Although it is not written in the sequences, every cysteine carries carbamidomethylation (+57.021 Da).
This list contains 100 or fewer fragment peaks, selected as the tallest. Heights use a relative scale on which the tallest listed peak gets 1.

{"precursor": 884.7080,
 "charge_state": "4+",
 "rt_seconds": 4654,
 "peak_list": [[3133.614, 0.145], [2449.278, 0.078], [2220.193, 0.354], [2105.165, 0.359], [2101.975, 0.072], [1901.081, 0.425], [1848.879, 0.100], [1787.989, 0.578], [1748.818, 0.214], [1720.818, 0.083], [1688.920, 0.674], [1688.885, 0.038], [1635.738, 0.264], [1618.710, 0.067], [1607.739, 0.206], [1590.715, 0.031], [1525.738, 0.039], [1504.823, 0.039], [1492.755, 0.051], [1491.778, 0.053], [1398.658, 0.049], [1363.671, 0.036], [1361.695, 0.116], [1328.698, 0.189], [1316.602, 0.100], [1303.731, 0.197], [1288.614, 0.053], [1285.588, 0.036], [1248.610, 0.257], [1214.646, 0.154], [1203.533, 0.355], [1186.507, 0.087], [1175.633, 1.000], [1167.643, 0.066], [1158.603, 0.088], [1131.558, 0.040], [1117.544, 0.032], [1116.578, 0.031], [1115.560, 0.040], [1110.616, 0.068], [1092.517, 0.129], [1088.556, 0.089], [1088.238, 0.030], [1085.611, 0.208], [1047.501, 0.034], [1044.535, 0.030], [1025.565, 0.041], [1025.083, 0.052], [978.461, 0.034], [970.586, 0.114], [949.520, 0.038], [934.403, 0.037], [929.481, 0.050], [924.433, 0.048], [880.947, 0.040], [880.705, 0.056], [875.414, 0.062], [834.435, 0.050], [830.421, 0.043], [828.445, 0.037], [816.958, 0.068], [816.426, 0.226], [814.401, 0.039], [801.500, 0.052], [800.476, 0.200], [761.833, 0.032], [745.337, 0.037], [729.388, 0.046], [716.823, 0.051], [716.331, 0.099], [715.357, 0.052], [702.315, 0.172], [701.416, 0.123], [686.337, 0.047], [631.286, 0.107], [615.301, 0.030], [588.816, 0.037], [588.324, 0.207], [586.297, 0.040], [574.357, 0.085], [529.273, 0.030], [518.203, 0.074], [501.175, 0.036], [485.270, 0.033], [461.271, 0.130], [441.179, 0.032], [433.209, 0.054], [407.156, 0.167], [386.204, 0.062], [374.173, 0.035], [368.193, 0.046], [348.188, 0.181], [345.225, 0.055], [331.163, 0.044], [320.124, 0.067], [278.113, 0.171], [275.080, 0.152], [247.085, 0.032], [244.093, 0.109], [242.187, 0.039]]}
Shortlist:
1. NCKDLAKEEDIDGFLVGGASLKPEFVEIINSK [99%]
Modifications: only the fixed ones
Chemical formula: C156H251N39O52S
Mass error: +3.2 ppm
Share of listed intensity explained: 61%
Bond coverage: 17 of 31
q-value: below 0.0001
From protein: Triosephosphate isomerase (SMACR_02004, A0A8S8ZJU5)
Position in protein: 218-249
Observed mass: 3534.803 Da
Order not shown by the fragments: N1-C2, E8-D10, G13-F14, G17-L21, P23-E27, N30-K32
Fragment ions:
mz,ion
1175.633,y10
1688.920,y16
1787.989,y17
1901.081,y18
2105.165,y20
1203.533,b10
2220.193,y21
1635.738,b14
1748.818,b15
588.324,y10(2+)
1607.739,a14
1303.731,y11
348.188,y3
702.315,b6
275.080,b2
3133.614,y29
461.271,y4
631.286,b5
1316.602,b11
716.331,b12(2+)
1158.603,y10-NH3
1186.507,b10-NH3
574.357,y5
1720.818,a15
518.203,b4
2101.975,b20-H2O
1110.616,y21(2+)
320.124,internal-DGF
1618.710,b14-NH3
433.209,internal-IDGF
1288.614,a11
924.433,b16(2+)
331.163,y3-NH3
830.421,b7
242.187,internal-LK
501.175,b4-NH3
374.173,internal-PEF
247.085,a2

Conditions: The sample is from Sordaria macrospora. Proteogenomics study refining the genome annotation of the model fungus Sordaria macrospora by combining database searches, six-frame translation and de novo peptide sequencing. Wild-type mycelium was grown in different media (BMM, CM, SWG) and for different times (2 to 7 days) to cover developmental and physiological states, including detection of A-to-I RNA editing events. Sample conditions: strain: R19027 (wild type); genotype: wild type; genome: PRJNA391581; material: mycelium; time: 7 days; medium: BMM liquid medium; method: trypsin digestion, pH 8. Protein digestion was performed with trypsin.